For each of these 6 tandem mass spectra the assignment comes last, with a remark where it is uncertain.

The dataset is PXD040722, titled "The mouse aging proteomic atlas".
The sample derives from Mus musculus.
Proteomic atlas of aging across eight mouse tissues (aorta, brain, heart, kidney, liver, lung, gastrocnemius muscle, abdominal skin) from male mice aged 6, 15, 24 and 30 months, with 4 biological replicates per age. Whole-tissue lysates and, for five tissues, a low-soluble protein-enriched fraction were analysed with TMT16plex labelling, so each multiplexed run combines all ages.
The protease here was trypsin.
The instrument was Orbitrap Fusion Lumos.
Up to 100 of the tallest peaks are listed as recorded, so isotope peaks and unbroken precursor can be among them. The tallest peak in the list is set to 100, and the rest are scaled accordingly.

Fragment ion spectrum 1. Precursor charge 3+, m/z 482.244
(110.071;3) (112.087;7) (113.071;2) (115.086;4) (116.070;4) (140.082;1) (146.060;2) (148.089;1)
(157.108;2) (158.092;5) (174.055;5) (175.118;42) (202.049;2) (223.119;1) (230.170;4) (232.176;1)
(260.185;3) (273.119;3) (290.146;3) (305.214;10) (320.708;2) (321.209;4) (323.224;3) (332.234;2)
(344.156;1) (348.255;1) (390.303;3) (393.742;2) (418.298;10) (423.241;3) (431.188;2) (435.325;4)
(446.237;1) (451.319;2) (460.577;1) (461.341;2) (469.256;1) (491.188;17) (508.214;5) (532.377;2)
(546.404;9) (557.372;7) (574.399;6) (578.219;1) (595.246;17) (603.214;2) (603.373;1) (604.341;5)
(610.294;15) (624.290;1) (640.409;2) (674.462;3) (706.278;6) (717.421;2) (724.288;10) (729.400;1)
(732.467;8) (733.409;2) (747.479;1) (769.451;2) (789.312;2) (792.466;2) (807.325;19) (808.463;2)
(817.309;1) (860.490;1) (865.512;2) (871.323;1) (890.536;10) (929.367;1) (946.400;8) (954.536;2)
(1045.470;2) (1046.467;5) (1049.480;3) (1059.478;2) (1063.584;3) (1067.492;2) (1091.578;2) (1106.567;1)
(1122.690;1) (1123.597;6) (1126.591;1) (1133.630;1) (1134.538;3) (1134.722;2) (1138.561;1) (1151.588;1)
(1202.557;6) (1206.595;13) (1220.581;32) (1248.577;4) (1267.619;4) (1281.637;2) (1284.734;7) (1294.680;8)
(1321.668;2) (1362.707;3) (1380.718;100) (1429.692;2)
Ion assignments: y1 +R (175.118), y2 +D (290.146), y3 +W(diox) (508.214), y4 +S (595.246), y5 +E (724.288), y6 +M(ox) (871.323), b1 +(tmtpro)-L (418.298), b2 +R (574.399), b5 2+ +M(ox)ES (469.256), y1-H2O (157.108), y1-NH3 (158.092), y2-NH3 (273.119), y3-NH3 (491.188), y4-NH3 (578.219), y5-H2O (706.278), y6-CH4SO (807.325), b2-NH3 (557.372), b6-CH4SO (1091.578), a1 (390.303), a2 (546.404), imm. R-NH3 (112.087), whole tag (305.214)
Proposed sequence: (tmtpro)-LRM(ox)ESW(diox)DR (confidence 0.90)
Source protein: NADH dehydrogenase [ubiquinone] 1 beta subcomplex subunit 9 (Ndufb9, Q9CQJ8); Precursor neutral mass: 1443.710 Da; Order taken from the database: none

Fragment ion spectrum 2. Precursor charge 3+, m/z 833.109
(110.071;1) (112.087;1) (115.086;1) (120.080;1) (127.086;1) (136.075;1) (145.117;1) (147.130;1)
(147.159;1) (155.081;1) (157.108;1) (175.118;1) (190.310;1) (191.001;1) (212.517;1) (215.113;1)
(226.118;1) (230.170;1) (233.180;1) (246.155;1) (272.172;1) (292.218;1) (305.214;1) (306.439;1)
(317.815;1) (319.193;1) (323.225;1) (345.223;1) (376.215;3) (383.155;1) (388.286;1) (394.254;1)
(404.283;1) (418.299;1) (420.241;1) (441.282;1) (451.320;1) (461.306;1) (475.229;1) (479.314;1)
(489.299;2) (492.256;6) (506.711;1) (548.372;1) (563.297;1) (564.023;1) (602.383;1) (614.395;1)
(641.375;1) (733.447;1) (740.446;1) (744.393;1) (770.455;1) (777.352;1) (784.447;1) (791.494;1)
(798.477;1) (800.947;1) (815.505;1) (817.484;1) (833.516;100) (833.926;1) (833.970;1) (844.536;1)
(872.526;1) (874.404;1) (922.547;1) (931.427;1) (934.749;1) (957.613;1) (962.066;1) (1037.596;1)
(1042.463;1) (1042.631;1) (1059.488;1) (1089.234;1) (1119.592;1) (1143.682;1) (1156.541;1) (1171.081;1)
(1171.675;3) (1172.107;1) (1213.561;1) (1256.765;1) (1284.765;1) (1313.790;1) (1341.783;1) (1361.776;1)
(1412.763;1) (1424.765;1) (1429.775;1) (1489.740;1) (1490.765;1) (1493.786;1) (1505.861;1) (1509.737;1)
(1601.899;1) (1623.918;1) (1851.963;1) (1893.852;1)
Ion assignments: y1 +R (175.118), y4 +P(ox)GF (492.256), y7 +P(ox)GD (777.352), y8 +P (874.404), y9 +G (931.427), y10 +Q (1059.488), y11 +P (1156.541), y12 +G (1213.561), b6 (872.526), b8 +LG (1042.631), b9 +E (1171.675), b10 +I (1284.765), b11 +G (1341.783), b14 +PQG (1623.918), y1-H2O (157.108), y4-NH3 (475.229), y10-NH3 (1042.463), b3-NH3 (614.395), a6 (844.536), a9 (1143.682), a10 (1256.765), a11 (1313.790), GP-CO internal (127.086), GP internal (155.081), PQ internal (226.118), PP(ox)GD internal (383.155), imm. R-NH3 (112.087), imm. F (120.080), whole tag (305.214)
Proposed sequence: (tmtpro)-RGLP(ox)GALGEIGPQGPP(ox)GDP(ox)GFR (confidence 0.70); something unlisted (confidence 0.30)
Precursor neutral mass: 2496.305 Da

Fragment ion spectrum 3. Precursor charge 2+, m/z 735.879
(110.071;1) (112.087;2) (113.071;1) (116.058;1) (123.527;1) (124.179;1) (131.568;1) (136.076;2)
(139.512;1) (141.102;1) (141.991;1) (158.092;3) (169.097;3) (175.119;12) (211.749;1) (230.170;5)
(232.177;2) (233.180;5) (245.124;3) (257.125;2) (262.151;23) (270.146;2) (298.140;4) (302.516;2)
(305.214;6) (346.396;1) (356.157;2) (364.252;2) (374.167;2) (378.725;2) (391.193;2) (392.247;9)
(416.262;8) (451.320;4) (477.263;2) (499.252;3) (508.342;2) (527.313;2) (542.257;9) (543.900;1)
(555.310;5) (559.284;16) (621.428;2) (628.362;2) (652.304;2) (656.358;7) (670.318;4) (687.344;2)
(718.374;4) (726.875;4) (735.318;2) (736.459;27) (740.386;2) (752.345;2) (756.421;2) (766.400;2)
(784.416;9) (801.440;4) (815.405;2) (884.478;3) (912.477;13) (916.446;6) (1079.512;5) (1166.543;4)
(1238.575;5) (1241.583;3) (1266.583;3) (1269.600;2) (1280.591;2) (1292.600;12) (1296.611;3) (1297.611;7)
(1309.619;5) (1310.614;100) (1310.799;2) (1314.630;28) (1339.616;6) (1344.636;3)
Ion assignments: y1 +R (175.119), y2 +S (262.151), y3 +E (391.193), y5 +PA (559.284), y6 +Q (687.344), y7 +Q (815.405), y8 +T (916.446), y9 +Y (1079.512), b1 +(tmtpro)-S (392.247), b2 +Y (555.310), b3 +T (656.358), b4 +Q (784.416), b5 +Q (912.477), y1-NH3 (158.092), y2-NH3 (245.124), y3-NH3 (374.167), y5-NH3 (542.257), y6-NH3 (670.318), b4-H2O (766.400), a1 (364.252), a2 (527.313), a3 (628.362), a4 (756.421), a5 (884.478), parent-H2O 2+ (726.875), PAE internal (298.140), imm. R-NH3 (112.087), imm. Y (136.076), whole tag (305.214)
Proposed sequence: (tmtpro)-SYTQQPAESR (confidence 0.99)
Source protein: Basement membrane-specific heparan sulfate proteoglycan core protein (Hspg2, Q05793); Precursor neutral mass: 1469.743 Da; Order taken from the database: P6-A7

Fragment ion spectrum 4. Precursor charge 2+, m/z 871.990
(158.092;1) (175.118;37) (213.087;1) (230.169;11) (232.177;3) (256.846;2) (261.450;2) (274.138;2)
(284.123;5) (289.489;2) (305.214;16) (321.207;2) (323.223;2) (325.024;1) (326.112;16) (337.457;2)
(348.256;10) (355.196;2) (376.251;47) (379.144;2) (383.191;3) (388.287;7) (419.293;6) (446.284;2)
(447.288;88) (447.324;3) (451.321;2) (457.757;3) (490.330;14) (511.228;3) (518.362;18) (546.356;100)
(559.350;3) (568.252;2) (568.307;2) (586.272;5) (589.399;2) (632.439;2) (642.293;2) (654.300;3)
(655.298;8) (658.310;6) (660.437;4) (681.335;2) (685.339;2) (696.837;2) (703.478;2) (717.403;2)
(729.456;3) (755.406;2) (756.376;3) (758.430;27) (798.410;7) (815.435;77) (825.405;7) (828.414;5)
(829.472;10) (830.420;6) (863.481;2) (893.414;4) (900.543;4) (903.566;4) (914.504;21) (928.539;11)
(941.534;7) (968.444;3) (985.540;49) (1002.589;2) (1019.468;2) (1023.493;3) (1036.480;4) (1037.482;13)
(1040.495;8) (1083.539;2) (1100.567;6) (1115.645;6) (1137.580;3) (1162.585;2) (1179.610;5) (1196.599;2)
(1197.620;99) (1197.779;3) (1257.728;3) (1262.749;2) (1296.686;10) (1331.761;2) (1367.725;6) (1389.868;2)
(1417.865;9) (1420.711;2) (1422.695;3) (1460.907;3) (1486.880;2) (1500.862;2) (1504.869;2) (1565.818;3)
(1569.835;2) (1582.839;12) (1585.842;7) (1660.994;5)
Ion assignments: y1 +R (175.118), y2 +C[+47.9847] (326.112), y4 +GK[+304.2071] (815.435), y5 +V (914.504), y5 2+ (457.757), y6 +A (985.540), y7 +D (1100.567), y8 +P (1197.620), y9 +V (1296.686), y10 +A (1367.725), b1 +[+304.2071]-A (376.251), b2 +A (447.288), b3 +V (546.356), b5 +PD (758.430), b6 +A (829.472), b7 +V (928.539), b9 +GK[+304.2071] (1417.865), y1-NH3 (158.092), y4-NH3 (798.410), y7-NH3 (1083.539), y8-H2O (1179.610), a1 (348.256), a2 (419.293), a3 (518.362), a7 (900.543), a9 (1389.868), parent-NH3 2+ (863.481), PD internal (213.087), PDA internal (284.123), AVPD internal (383.191), GK[+304.2071] internal (490.330), VGK[+304.2071] internal (589.399), AVGK[+304.2071] internal (660.437), whole tag (305.214)
Proposed sequence: [+304.2071]-AAVPDAVGK[+304.2071]C[+47.9847]R (confidence 0.40); something unlisted (confidence 0.60)
Precursor neutral mass: 1741.965 Da

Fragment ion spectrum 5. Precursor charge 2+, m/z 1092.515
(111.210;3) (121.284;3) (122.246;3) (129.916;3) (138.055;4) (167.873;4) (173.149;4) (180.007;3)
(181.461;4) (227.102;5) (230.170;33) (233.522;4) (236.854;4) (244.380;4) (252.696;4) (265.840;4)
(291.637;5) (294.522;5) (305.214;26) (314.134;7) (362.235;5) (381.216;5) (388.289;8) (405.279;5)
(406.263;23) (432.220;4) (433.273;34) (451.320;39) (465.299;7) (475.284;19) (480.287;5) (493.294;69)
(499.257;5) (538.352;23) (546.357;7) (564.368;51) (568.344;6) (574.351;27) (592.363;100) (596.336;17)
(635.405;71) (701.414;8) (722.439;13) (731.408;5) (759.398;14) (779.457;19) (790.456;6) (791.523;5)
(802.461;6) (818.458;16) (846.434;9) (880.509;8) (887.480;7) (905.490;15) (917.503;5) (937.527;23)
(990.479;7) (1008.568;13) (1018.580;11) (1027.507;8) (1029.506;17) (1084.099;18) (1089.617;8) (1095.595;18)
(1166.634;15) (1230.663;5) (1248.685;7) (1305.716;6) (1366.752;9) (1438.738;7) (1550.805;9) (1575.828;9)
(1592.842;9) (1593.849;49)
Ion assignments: y1 +K[+304.2071] (451.320), y2 +S (538.352), y3 +Y (701.414), y4 +T (802.461), b1 +[+304.2071]-Q (433.273), b2 +Y (596.336), b3 +Y (759.398), b4 +S (846.434), b6 +GS (990.479), a1 (405.279), a2 (568.344), a3 (731.408), whole tag (305.214)
Proposed sequence: [+304.2071]-QYYSGSC[+45.9877]ENTYSK[+304.2071] (confidence 0.90)
Source protein: Laminin subunit gamma-1 (Lamc1, P02468); Precursor neutral mass: 2183.015 Da

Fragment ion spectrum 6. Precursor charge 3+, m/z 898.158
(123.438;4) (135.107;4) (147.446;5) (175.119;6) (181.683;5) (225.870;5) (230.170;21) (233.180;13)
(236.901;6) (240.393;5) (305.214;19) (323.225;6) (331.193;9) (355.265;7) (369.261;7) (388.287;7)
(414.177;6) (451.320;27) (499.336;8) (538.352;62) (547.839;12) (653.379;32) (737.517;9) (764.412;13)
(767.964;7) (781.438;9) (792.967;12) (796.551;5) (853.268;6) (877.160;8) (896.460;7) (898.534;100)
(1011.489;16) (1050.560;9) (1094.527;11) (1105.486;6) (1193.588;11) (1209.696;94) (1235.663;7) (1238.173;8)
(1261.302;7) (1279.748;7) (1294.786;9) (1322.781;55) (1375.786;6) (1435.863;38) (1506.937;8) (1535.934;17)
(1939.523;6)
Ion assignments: y1 +K(tmtpro) (451.320), y2 +S (538.352), y3 +N(deam) (653.379), y4 +Q (781.438), y5 +D (896.460), y6 +D (1011.489), b1 +(tmtpro)-K(tmtpro) (737.517), b1 2+ (369.261), b4 2+ +LED (547.839), b5 +D (1209.696), b6 +I (1322.781), b7 +L (1435.863), b8 2+ +V (767.964), y4-NH3 (764.412), y7-CH4SO (1094.527), y8-CH4SO (1193.588), a6 (1294.786), whole tag (305.214)
Proposed sequence: (tmtpro)-K(tmtpro)LEDDILVM(ox)DDQN(deam)SK(tmtpro) (confidence 0.99)
Source protein: Myosin-11 (Myh11, O08638); Precursor neutral mass: 2691.452 Da; Order taken from the database: L2-D4